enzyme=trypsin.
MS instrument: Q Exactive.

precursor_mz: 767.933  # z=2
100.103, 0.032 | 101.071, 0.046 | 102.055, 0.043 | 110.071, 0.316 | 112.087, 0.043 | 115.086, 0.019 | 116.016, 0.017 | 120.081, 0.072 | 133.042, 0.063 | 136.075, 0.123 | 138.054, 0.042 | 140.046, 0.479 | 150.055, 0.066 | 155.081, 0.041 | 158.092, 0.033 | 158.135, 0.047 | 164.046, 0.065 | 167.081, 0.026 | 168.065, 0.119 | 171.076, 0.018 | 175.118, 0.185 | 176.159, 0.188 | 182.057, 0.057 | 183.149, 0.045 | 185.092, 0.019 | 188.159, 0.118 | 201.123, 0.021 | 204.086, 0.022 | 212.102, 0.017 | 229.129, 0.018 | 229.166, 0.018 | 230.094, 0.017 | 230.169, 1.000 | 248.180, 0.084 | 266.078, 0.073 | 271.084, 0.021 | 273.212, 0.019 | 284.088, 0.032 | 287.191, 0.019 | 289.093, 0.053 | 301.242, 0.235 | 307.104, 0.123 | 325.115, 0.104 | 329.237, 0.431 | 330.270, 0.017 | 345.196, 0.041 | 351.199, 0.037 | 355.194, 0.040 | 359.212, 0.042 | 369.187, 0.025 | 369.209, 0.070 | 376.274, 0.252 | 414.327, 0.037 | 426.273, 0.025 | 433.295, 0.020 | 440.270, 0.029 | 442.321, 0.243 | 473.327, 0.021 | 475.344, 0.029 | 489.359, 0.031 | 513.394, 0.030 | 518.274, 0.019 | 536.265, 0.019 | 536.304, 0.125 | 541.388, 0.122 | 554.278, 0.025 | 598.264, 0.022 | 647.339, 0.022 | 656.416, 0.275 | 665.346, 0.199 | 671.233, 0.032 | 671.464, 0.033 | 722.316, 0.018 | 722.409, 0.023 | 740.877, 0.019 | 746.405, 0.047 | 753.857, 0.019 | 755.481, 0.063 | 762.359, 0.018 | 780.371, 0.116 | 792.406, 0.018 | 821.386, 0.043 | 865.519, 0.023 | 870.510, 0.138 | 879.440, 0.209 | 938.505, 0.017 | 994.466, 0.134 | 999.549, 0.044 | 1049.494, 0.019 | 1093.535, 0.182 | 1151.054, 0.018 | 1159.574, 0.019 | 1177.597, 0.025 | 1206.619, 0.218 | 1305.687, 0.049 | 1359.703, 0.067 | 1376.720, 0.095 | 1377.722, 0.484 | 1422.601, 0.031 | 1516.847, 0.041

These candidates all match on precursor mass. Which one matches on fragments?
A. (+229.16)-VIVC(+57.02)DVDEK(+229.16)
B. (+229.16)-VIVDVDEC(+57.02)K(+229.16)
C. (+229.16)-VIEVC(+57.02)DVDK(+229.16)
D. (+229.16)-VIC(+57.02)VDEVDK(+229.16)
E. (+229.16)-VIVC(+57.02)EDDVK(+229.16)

Candidate B, (+229.16)-VIVDVDEC(+57.02)K(+229.16). Totals of matched b and y ions: 8 for A, 16 for B, 6 for C, 6 for D and 9 for E.

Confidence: 0.99
Peak identities: y1 = 376.274, y2 = 536.304, y3 = 665.346, y4 = 780.371, y5 = 879.440, y6 = 994.466, y7 = 1093.535, y8 = 1206.619, b1 = 329.237, b2 = 442.321, b3 = 541.388, b4 = 656.416, b5 = 755.481, b6 = 870.510, b7 = 999.549, b8 = 1159.574, y3-H2O = 647.339, y4-H2O = 762.359, a1 = 301.242, a2 = 414.327, a3 = 513.394, E immonium = 102.055, C(cam) immonium = 133.042, tag ion = 230.169